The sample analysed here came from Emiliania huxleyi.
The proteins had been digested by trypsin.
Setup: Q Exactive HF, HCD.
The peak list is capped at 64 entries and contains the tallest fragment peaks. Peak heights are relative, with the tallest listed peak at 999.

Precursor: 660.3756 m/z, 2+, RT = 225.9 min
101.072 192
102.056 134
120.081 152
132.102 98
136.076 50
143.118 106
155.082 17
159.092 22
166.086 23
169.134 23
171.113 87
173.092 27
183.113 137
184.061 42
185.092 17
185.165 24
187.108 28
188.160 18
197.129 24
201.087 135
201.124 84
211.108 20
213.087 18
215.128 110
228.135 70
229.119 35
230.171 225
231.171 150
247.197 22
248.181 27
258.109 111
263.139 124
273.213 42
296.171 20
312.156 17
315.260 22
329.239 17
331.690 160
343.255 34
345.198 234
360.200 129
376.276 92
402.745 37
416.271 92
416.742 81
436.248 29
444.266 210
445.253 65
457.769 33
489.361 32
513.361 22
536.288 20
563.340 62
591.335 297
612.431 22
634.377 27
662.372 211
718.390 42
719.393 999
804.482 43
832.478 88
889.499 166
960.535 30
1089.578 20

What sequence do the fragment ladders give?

For precursor m/z 660.3756 and charge 2+: neutral mass 1318.737 Da.

b series, read from the N-terminus, starting from a proton (1.007):
b1 345.198: +344.191 = D with the terminal +229.16
b2 444.266: +99.068 = V
b3 591.335: +147.069 = F
b4 662.372: +71.037 = A
b5 719.393: +57.021 = G
b6 832.478: +113.085 = L/I
b7 889.499: +57.021 = G
b8 960.535: +71.036 = A
b9 1089.578: +129.043 = E
Gap between the last b ion and the whole peptide (MH+, less water): 212.16 = a gap that fits L/I + V (order open)

So far the sequence reads [TMT6plex]-DVFAGLGAE(212.16 Da), with masses in place of the unread parts. Any L could be I.

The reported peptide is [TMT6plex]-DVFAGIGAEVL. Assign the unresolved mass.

Gap 212.16 -> VL (212.152)
Calculated mass 1318.734 Da; observed 1318.737 Da.

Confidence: secure, 99%
Fragment matches: 132.102 -> y1, 231.171 -> y2, 345.198 -> b1, 444.266 -> b2, 591.335 -> b3, 662.372 -> b4, 719.393 -> b5, 832.478 -> b6, 889.499 -> b7, 960.535 -> b8, 1089.578 -> b9, 416.271 -> a2, 563.340 -> a3, 634.377 -> a4, 804.482 -> a6, 143.118 -> internal GI-CO, 171.113 -> internal GI, 173.092 -> internal AE-CO, 201.087 -> internal AE, 201.124 -> internal EV-CO, 211.108 -> internal EV-H2O, 228.135 -> internal GIG, 229.119 -> internal EV, 258.109 -> internal GAE, 102.056 -> imm(E), 120.081 -> imm(F), 230.171 -> intact tag